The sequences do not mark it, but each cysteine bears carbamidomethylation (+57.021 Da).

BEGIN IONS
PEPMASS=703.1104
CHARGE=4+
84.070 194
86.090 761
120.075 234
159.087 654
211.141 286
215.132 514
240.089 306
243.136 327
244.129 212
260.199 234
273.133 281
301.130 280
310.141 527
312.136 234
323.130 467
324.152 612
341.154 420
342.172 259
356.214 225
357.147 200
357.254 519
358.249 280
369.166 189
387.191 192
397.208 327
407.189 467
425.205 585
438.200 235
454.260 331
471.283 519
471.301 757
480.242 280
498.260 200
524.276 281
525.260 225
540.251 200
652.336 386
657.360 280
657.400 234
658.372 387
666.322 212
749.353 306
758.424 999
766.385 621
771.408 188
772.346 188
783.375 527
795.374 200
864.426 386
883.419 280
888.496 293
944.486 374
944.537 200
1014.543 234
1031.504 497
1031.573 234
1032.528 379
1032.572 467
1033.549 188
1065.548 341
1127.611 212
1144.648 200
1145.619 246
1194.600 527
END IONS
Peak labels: y2 +LK (260.199), y3 +P (357.254), y4 +N (471.301), y5 +W (657.360), y6 +T (758.424), y8 +GE (944.486), y9 +S (1031.504), y4-17 (454.260), b3-18 (341.154), b4-18 (438.200), b8-18 (864.426), internal-LSGE (387.191), internal-PPET (425.205), internal-PPETV (524.276), internal-PPETVQ (652.336)
Best candidate: ETQPPETVQNWIELLSGETWNPLK (confidence 0.90)
PTMs: none
Calculated mass: 2808.3970 Da
Error: +5.5 ppm
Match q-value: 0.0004
Protein match: Golgi phosphoprotein 3 (GOLPH3, Q9H4A6)
Residues whose order the peaks leave open: E1-L15, G17-E18, L23-K24

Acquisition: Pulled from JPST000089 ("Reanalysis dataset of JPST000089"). Source species: Homo sapiens. Sample conditions: strain: TIG-120; material: dermal fibroblast cells. Protease used: trypsin. Instrument: TripleTOF 5600.